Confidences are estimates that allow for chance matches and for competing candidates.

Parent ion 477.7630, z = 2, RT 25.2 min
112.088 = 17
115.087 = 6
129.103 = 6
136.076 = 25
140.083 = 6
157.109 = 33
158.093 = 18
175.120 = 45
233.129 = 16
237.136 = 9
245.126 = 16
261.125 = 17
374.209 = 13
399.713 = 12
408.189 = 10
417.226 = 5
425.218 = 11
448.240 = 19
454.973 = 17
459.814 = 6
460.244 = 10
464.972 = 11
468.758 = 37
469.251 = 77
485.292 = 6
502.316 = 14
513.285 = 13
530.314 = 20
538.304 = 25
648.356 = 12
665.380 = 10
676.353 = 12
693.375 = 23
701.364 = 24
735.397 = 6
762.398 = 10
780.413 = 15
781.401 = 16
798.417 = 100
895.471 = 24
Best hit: RPYIYSR [99%]
Modified residues: none | Theoretical neutral mass: 953.5083 Da | Explained intensity: 83% | Bond coverage: 6 of 6 | Protein: Sphingomyelin phosphodiesterase 3 (SMPD3, Q9NY59) | Location: 93-99 | Precursor neutral mass: 953.511 Da
Annotated peaks: imm R-NH3 = 112.088, imm Y = 136.076, y1-H2O = 157.109, y1-NH3 = 158.093, y1 = 175.120, internal PY-CO = 233.129, b2-NH3 = 237.136, y2-NH3 = 245.126, internal PY = 261.125, internal PYI = 374.209, y6^2 = 399.713, y3-NH3 = 408.189, b3 = 417.226, y3 = 425.218, precursor-H2O^2 = 468.758, precursor-NH3^2 = 469.251, a4 = 502.316, b4-NH3 = 513.285, b4 = 530.314, y4 = 538.304, a5 = 665.380, b5-NH3 = 676.353, b5 = 693.375, y5 = 701.364, b6-H2O = 762.398, b6 = 780.413, y6-NH3 = 781.401, y6 = 798.417

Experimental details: Sampled organism(s): Homo sapiens. The peptides come from proteins digested with trypsin. The peptide ions were fragmented by HCD.